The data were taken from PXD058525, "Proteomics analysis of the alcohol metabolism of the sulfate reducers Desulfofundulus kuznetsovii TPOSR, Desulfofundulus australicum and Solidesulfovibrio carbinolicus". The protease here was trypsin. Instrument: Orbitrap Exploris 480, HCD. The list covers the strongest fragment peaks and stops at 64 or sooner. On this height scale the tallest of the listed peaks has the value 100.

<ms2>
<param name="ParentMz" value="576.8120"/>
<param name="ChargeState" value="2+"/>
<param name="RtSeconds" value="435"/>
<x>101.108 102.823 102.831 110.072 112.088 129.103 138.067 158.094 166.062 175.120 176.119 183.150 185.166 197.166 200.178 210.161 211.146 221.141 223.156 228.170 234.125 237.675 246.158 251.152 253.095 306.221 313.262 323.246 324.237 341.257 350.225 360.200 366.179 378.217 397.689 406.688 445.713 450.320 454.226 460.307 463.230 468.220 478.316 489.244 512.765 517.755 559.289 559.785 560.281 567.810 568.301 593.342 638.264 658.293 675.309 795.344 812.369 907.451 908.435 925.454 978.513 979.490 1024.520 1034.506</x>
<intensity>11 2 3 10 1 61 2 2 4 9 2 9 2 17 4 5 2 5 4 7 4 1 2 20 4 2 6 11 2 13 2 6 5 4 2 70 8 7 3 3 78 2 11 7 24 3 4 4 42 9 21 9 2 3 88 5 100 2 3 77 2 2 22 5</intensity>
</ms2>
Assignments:
  101.108 a(1)
  110.072 H immonium
  112.088 R-NH3 immonium
  158.094 y(1)-NH3
  175.120 y(1)
  200.178 a(2)
  210.161 b(2)-H2O
  211.146 b(2)-NH3
  223.156 internal LH-CO
  228.170 b(2)
  246.158 y(2)
  251.152 internal LH
  253.095 internal HD
  313.262 a(3)
  323.246 b(3)-H2O
  341.257 b(3)
  360.200 y(3)
  366.179 internal LHD
  406.688 y(7) 2+
  450.320 a(4)
  460.307 b(4)-H2O
  463.230 y(8) 2+
  478.316 b(4)
  489.244 y(4)
  512.765 y(9) 2+
  560.281 y(5)
  567.810 precursor-H2O 2+
  568.301 precursor-NH3 2+
  593.342 b(5)
  675.309 y(6)
  795.344 y(7)-NH3
  812.369 y(7)
  908.435 y(8)-NH3
  925.454 y(8)
  978.513 b(9)
  1024.520 y(9)
Top hit: KVLHDAENAR (99%)
Mods: none; Calculated mass: 1151.6047 Da; Precursor error: +4.1 ppm